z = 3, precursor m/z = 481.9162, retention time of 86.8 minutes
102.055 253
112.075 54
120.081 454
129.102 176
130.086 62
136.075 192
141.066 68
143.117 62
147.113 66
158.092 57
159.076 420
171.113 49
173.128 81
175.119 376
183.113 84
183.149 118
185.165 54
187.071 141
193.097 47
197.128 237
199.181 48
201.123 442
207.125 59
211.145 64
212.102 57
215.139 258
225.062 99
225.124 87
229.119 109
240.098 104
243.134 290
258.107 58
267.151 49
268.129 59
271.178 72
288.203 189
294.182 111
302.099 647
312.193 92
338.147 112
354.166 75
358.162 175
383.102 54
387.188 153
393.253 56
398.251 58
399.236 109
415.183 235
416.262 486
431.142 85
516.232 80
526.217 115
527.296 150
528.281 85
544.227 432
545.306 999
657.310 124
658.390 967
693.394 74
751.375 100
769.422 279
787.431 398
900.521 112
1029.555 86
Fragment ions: 175.119 [y1] | 288.203 [y2] | 416.262 [y3] | 545.306 [y4] | 658.390 [y5] | 787.431 [y6] | 900.521 [y7] | 1029.555 [y8] | 187.071 [b2] | 302.099 [b3] | 415.183 [b4] | 544.227 [b5] | 657.310 [b6] | 158.092 [y1-17] | 271.178 [y2-17] | 398.251 [y3-18] | 399.236 [y3-17] | 527.296 [y4-18] | 528.281 [y4-17] | 769.422 [y6-18] | 526.217 [b5-18] | 159.076 [a2] | 387.188 [a4] | 516.232 [a5] | 201.123 [int. DI-28] | 215.139 [int. IE-28] | 225.124 [int. IE-18] | 229.119 [int. DI] | 240.098 [int. EQ-18] | 243.134 [int. IE] | 258.107 [int. EQ] | 358.162 [int. DIE] | 102.055 [imm(E)]
Peptide call: DADIEIELEQLR
How sure: very strong
Could also be: nothing close
Theoretical neutral mass: 1442.7253 Da
Precursor mass error: +1.0 ppm
Matched intensity: 74%
Bonds covered: 10 of 11
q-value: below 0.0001
Protein's organism: Pisum sativum
Measured neutral mass: 1442.727 Da
Residues whose order the peaks leave open: D1-A2

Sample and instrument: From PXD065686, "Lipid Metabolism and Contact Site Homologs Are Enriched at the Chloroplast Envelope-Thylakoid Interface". In terms of species, the sample is from Lathyrus oleraceus. Experimental condition: material: chloroplast membrane fraction; extract: sucrose gradient membrane fraction, in-gel tryptic digest. The peptides come from proteins digested with trypsin. Acquisition was done on Orbitrap Eclipse.